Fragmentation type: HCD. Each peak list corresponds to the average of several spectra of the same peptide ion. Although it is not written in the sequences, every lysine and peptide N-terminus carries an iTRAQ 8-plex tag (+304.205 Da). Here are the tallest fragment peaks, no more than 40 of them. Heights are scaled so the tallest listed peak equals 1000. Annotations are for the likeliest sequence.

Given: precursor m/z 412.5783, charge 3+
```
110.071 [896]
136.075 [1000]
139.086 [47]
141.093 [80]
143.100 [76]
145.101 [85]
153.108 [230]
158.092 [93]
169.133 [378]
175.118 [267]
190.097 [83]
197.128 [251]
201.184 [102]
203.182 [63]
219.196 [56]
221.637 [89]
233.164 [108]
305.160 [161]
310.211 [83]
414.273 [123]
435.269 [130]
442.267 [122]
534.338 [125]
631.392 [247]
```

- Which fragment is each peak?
  y1 = 175.118, y3 = 435.269, y4 = 534.338, y5 = 631.392, b1 = 442.267, b1^2 = 221.637, y1-17 = 158.092, y2-17 = 305.160, a1 = 414.273, int PV-28 = 169.133, int PV = 197.128, int PVL = 310.211, imm H = 110.071, imm Y = 136.075

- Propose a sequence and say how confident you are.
  - HYPVLFR (0.99)

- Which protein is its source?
  Glycine dehydrogenase (decarboxylating) 1, mitochondrial (GLDP1, Q94B78), residues 870 to 876 (not unique: other genes encoding it, 1).

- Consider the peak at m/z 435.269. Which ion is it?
  The peak at m/z 435.269 comes from y3, that is, the last 3 residues (LFR), charge 1+.

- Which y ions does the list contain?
  y1, y3, y4 and y5.